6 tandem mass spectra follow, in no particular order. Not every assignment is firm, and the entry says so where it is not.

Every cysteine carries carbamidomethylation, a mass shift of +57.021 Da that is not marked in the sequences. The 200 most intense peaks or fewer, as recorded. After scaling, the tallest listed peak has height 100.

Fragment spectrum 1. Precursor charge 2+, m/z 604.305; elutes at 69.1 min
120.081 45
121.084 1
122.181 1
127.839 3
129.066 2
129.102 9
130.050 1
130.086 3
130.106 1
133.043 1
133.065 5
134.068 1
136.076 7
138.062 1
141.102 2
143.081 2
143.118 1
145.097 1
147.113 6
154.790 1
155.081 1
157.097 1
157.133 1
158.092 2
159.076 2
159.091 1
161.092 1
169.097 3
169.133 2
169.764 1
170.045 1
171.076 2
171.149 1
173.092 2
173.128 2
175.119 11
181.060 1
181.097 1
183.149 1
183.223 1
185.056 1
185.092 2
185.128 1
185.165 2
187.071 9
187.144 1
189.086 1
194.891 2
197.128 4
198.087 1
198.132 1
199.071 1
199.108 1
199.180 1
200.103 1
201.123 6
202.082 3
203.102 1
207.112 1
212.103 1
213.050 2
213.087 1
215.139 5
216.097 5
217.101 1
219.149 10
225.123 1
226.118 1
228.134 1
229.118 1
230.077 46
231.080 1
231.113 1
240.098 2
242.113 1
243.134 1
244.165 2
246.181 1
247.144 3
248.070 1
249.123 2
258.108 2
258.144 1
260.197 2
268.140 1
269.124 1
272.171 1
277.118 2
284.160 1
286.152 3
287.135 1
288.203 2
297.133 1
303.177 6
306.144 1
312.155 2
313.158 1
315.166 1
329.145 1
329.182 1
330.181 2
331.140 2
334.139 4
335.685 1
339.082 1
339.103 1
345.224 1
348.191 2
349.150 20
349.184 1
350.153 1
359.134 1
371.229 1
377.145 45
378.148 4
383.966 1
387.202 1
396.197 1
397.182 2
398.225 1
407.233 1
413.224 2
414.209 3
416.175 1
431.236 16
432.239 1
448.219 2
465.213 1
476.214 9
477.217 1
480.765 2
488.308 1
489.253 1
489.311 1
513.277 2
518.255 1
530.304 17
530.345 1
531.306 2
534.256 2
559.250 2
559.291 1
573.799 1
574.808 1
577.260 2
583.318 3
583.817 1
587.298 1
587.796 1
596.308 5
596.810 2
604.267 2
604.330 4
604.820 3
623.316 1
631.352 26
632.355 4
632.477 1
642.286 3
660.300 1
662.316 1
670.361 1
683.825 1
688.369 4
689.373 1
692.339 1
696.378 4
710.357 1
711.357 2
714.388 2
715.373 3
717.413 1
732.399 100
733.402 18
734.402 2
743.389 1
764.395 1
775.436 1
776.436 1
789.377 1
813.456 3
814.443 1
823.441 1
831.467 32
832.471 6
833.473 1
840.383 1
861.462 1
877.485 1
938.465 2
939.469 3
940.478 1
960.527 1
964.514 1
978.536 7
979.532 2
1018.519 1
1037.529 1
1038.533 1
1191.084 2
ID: (carb)-GEFVTTVQQR, strong
Peak assignments:
mz,ion
175.119,y1
303.177,y2
431.236,y3
530.304,y4
631.352,y5
732.399,y6
831.467,y7
978.536,y8
230.077,b2
377.145,b3
476.214,b4
577.260,b5
158.092,y1-NH3
286.152,y2-NH3
413.224,y3-H2O
414.209,y3-NH3
513.277,y4-NH3
714.388,y6-H2O
715.373,y6-NH3
813.456,y7-H2O
814.443,y7-NH3
407.233,y7-H2O++
960.527,y8-H2O
480.765,y8-H2O++
359.134,b3-H2O
559.250,b5-H2O
660.300,b6-H2O
202.082,a2
349.150,a3
448.219,a4
173.128,internal-VT-CO
185.092,internal-TT-H2O
201.123,internal-VT
203.102,internal-TT
219.149,internal-FV-CO
228.134,internal-VQ
247.144,internal-FV
249.123,internal-EF-CO
277.118,internal-EF
329.182,internal-TVQ
330.181,internal-FVT-H2O
348.191,internal-FVT
120.081,imm F
121.084,imm F 13C
231.080,b2 13C
350.153,a3 13C
378.148,b3 13C
432.239,y3 13C
477.217,b4 13C
531.306,y4 13C
632.355,y5 13C
733.402,y6 13C
734.402,y6 13C2
832.471,y7 13C
833.473,y7 13C2
979.532,y8 13C

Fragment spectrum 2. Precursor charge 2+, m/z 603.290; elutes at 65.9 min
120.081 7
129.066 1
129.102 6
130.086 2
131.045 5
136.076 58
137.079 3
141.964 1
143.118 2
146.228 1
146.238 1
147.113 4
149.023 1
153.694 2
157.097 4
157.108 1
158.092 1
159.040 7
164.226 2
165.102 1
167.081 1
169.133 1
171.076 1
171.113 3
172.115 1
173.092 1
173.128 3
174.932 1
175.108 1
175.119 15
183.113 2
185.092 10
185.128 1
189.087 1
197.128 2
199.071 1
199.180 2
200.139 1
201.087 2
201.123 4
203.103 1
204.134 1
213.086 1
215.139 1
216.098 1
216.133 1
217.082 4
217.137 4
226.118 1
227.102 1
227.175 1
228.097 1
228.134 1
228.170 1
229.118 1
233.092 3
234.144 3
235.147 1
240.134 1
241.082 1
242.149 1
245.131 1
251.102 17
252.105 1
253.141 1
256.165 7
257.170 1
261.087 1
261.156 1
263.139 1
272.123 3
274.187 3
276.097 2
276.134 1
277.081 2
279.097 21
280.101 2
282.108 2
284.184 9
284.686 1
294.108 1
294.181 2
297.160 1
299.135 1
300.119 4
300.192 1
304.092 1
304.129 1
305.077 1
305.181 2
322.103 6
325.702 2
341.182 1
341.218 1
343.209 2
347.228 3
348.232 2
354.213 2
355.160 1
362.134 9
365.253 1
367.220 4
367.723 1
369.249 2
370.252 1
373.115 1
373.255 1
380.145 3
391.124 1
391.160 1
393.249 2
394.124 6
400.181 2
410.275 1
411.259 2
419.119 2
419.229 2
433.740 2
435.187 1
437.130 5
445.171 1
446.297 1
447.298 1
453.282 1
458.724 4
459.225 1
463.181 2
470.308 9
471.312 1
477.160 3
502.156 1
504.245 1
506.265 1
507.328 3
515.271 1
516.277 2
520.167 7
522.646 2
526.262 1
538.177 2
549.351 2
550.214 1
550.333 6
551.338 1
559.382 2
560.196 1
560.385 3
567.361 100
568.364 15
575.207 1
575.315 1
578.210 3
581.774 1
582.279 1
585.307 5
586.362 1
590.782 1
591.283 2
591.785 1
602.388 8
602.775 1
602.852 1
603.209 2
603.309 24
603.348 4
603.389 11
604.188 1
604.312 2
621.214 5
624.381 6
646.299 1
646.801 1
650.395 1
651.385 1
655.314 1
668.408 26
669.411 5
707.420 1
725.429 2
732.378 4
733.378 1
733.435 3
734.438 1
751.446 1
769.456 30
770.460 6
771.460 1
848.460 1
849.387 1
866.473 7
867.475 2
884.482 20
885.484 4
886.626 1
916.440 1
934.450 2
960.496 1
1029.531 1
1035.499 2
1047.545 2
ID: (carb)-DYDTTPPVVR, strong
Peak assignments:
mz,ion
175.119,y1
274.187,y2
373.255,y3
470.308,y4
567.361,y5
284.184,y5++
668.408,y6
769.456,y7
884.482,y8
1047.545,y9
159.040,b1
322.103,b2
437.130,b3
538.177,b4
157.108,y1-H2O
158.092,y1-NH3
453.282,y4-NH3
550.333,y5-NH3
650.395,y6-H2O
651.385,y6-NH3
325.702,y6-H2O++
751.446,y7-H2O
866.473,y8-H2O
433.740,y8-H2O++
1029.531,y9-H2O
515.271,y9-H2O++
304.092,b2-H2O
419.119,b3-H2O
520.167,b4-H2O
621.214,b5-H2O
131.045,a1
294.108,a2
169.133,internal-PV-CO
175.108,internal-TT-CO
185.092,internal-TT-H2O
189.087,internal-DT-CO
197.128,internal-PV
199.071,internal-DT-H2O
203.103,internal-TT
217.082,internal-DT
251.102,internal-YD-CO
279.097,internal-YD
294.181,internal-PPV
362.134,internal-YDT-H2O
380.145,internal-YDT
393.249,internal-PPVV
136.076,imm Y
137.079,imm Y 13C
252.105,internal-YD-CO 13C
280.101,internal-YD 13C
284.686,y5++ 13C
471.312,y4 13C
551.338,y5-NH3 13C
568.364,y5 13C
669.411,y6 13C
770.460,y7 13C
771.460,y7 13C2
867.475,y8-H2O 13C
885.484,y8 13C

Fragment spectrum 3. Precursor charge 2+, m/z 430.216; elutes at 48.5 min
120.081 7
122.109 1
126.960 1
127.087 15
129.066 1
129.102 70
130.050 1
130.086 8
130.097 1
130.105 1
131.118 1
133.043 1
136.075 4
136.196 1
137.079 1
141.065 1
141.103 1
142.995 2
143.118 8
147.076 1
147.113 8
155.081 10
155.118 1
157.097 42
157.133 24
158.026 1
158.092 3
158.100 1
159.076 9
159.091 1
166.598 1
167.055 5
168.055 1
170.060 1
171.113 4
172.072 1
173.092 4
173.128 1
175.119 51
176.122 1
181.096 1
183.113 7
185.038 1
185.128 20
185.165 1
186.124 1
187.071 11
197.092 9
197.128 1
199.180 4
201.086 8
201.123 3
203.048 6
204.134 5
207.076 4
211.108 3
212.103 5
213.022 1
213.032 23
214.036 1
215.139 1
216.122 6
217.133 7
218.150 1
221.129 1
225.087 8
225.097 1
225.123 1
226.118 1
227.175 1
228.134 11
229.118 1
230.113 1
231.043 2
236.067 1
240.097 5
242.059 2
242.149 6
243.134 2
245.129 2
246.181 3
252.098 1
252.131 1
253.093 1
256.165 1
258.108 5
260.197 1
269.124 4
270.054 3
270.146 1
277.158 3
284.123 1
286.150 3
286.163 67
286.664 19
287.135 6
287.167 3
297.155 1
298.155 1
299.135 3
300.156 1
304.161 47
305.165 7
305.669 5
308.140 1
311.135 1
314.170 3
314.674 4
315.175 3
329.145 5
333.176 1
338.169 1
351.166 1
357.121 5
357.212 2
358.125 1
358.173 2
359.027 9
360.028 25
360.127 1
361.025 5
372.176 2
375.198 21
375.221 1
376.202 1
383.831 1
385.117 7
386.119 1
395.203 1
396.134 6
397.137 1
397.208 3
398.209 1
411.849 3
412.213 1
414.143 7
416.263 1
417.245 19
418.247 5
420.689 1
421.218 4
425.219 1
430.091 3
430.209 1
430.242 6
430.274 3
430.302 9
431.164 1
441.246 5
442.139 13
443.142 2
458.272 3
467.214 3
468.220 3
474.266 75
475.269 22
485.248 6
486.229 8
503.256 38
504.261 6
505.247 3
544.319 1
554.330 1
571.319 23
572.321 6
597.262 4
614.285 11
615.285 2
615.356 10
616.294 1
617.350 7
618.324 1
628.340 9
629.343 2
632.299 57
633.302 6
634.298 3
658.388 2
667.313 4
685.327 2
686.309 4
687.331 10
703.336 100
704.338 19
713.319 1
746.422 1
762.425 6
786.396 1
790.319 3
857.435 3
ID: (carb)-LAEQAER, strong
Peak assignments:
mz,ion
175.119,y1
304.161,y2
375.198,y3
503.256,y4
252.131,y4++
632.299,y5
703.336,y6
157.097,b1
228.134,b2
158.092,y1-NH3
286.150,y2-H2O
287.135,y2-NH3
358.173,y3-NH3
485.248,y4-H2O
486.229,y4-NH3
614.285,y5-H2O
308.140,y5-NH3++
686.309,y6-NH3
129.102,a1
173.092,internal-AE-CO
201.086,internal-AE
230.113,internal-EQ-CO
240.097,internal-EQ-H2O
258.108,internal-EQ
311.135,internal-AEQ-H2O
329.145,internal-AEQ
176.122,y1 13C
305.165,y2 13C
376.202,y3 13C
504.261,y4 13C
615.285,y5-H2O 13C
616.294,y5-H2O 13C2
633.302,y5 13C
704.338,y6 13C

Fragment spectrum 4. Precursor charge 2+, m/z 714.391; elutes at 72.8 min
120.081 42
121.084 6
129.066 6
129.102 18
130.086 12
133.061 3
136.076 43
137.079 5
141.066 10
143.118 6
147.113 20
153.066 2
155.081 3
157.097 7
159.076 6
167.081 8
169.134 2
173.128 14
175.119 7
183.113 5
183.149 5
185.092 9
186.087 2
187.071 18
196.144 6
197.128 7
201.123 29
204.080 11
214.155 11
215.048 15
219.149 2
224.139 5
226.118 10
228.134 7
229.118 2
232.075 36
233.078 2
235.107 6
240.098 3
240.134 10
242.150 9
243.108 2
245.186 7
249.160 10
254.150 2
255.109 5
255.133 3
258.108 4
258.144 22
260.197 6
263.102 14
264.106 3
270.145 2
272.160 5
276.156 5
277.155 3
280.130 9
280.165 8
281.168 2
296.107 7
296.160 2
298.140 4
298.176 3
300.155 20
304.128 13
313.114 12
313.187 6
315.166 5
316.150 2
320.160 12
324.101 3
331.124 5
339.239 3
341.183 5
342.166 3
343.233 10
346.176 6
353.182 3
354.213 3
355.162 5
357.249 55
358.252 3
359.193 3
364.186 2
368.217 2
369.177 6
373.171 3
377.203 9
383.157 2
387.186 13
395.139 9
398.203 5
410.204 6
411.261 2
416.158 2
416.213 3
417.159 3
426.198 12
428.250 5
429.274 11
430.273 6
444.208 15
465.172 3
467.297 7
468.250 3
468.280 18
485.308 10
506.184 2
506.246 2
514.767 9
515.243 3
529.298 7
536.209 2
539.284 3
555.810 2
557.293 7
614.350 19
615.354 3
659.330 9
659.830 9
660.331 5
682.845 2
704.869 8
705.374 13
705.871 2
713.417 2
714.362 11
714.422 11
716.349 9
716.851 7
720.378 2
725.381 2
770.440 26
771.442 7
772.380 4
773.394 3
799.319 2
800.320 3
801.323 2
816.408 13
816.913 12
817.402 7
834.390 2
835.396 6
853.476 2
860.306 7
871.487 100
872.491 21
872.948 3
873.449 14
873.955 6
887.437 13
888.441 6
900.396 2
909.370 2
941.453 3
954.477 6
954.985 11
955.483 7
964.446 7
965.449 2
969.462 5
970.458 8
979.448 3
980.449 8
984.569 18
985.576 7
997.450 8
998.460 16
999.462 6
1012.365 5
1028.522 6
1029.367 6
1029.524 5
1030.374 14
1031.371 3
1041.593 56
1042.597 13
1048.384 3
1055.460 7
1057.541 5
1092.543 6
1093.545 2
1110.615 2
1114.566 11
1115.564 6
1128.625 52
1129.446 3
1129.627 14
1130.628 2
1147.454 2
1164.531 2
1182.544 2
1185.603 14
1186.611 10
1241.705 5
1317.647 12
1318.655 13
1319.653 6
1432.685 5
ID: ADLSGITK(fo)EQPLK, strong
Peak assignments:
mz,ion
147.113,y1
260.197,y2
357.249,y3
485.308,y4
614.350,y5
770.440,y6
871.487,y7
984.569,y8
1041.593,y9
1128.625,y10
1241.705,y11
187.071,b2
300.155,b3
387.186,b4
444.208,b5
557.293,b6
129.102,y1-H2O
130.086,y1-NH3
339.239,y3-H2O
467.297,y4-H2O
468.280,y4-NH3
853.476,y7-H2O
1110.615,y10-H2O
555.810,y10-H2O++
369.177,b4-H2O
426.198,b5-H2O
539.284,b6-H2O
159.076,a2
272.160,a3
359.193,a4
416.213,a5
529.298,a6
240.134,internal-LSG-H2O
258.144,internal-LSG
298.140,internal-DLS-H2O
316.150,internal-DLS
355.162,internal-EQP
373.171,internal-DLSG
428.250,internal-GITK(fo)
515.243,internal-TK(fo)EQ
358.252,y3 13C
615.354,y5 13C
771.442,y6 13C
872.491,y7 13C
985.576,y8 13C
1042.597,y9 13C
1129.627,y10 13C
1130.628,y10 13C2

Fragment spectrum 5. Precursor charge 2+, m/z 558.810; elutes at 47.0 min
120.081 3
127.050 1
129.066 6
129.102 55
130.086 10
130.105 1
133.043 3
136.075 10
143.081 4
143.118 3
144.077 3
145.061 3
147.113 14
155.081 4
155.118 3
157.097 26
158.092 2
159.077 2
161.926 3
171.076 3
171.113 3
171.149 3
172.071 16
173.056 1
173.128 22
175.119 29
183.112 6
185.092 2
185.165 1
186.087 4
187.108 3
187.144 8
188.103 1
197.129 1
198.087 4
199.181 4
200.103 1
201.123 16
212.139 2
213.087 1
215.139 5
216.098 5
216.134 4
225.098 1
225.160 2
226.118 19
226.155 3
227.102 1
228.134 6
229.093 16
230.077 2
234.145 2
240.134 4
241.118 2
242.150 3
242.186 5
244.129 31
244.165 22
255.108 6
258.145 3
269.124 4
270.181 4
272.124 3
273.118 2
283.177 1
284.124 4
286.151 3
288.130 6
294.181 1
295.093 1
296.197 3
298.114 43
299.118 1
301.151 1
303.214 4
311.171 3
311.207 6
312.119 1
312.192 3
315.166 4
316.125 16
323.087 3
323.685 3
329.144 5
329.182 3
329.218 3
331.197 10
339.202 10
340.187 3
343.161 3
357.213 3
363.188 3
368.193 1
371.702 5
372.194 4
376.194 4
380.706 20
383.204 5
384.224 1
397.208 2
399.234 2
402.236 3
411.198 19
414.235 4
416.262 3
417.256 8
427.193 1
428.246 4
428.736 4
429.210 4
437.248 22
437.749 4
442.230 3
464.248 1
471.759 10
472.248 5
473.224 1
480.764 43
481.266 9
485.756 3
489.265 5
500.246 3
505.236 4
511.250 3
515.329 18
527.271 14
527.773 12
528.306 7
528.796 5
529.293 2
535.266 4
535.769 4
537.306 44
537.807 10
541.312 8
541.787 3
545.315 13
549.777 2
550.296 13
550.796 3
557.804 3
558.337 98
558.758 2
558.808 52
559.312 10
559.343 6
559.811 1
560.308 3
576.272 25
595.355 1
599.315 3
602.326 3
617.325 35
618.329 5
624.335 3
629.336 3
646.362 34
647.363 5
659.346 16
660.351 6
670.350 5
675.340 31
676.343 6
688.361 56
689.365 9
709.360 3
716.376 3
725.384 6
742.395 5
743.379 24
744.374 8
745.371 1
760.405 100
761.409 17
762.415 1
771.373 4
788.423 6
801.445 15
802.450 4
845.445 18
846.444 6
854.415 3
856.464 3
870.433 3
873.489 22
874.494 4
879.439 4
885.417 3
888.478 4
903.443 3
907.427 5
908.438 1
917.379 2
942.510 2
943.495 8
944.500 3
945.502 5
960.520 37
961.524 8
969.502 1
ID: (carb)-LSINTQNKR, strong
Peak assignments:
mz,ion
175.119,y1
303.214,y2
417.256,y3
545.315,y4
646.362,y5
323.685,y5++
760.405,y6
380.706,y6++
873.489,y7
437.248,y7++
960.520,y8
480.764,y8++
157.097,b1
244.129,b2
357.213,b3
158.092,y1-NH3
629.336,y5-NH3
742.395,y6-H2O
743.379,y6-NH3
371.702,y6-H2O++
372.194,y6-NH3++
856.464,y7-NH3
428.246,y7-H2O++
428.736,y7-NH3++
943.495,y8-NH3
472.248,y8-NH3++
226.118,b2-H2O
339.202,b3-H2O
129.102,a1
216.134,a2
329.218,a3
550.296,p-NH3++
558.808,p++
173.128,internal-SI-CO
183.112,internal-SI-H2O
188.103,internal-NT-CO
198.087,internal-NT-H2O
201.123,internal-SI
216.098,internal-NT
228.134,internal-IN
311.171,internal-INT-H2O
315.166,internal-SIN
329.182,internal-INT
130.105,a1 13C
437.749,y7++ 13C
481.266,y8++ 13C
550.796,p-NH3++ 13C
559.312,p++ 13C
559.811,p++ 13C2
647.363,y5 13C
761.409,y6 13C
762.415,y6 13C2
874.494,y7 13C
944.500,y8-NH3 13C
961.524,y8 13C

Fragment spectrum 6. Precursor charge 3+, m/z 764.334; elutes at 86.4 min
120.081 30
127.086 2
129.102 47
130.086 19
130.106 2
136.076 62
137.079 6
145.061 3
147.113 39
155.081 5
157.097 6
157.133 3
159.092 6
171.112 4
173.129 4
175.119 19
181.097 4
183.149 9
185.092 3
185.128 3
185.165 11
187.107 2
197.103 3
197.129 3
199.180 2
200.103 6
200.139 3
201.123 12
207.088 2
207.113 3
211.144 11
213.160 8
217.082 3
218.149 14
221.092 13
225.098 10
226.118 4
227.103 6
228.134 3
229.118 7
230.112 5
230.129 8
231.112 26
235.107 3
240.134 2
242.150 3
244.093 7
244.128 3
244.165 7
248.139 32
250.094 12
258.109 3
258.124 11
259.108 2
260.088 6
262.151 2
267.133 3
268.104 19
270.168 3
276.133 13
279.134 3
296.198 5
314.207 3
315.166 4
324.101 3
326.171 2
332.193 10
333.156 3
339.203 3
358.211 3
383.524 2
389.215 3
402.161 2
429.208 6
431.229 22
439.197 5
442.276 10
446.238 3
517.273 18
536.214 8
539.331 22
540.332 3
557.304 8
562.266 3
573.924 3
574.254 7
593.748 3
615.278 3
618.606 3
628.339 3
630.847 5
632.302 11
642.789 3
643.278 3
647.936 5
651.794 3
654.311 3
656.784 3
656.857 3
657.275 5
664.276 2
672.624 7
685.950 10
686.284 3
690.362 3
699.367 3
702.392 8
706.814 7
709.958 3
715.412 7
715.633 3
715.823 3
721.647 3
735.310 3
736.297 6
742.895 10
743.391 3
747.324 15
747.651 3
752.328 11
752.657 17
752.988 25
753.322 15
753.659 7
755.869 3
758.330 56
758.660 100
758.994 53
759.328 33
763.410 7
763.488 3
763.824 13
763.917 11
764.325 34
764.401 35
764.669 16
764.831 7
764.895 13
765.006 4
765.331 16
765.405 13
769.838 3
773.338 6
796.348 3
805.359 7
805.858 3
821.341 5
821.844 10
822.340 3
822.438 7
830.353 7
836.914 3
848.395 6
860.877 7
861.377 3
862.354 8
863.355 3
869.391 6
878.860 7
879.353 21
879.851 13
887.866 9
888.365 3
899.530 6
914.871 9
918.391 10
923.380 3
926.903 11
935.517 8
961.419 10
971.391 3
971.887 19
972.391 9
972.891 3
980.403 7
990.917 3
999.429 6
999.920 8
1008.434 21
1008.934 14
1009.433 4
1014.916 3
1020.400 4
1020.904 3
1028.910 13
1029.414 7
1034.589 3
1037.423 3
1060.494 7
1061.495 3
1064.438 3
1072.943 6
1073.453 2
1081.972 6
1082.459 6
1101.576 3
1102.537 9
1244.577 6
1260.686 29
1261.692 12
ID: unidentified

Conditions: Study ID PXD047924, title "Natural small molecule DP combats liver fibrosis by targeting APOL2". The material is from Homo sapiens. Experimental condition: strain: LX-2; material: hepatic stellate cells (live-cell labeling); comparison: 20 µM DP-PT probe versus 20 µM DP-PT probe plus 100 µM DP. The protease used was trypsin. Run on Q Exactive, fragmented with HCD.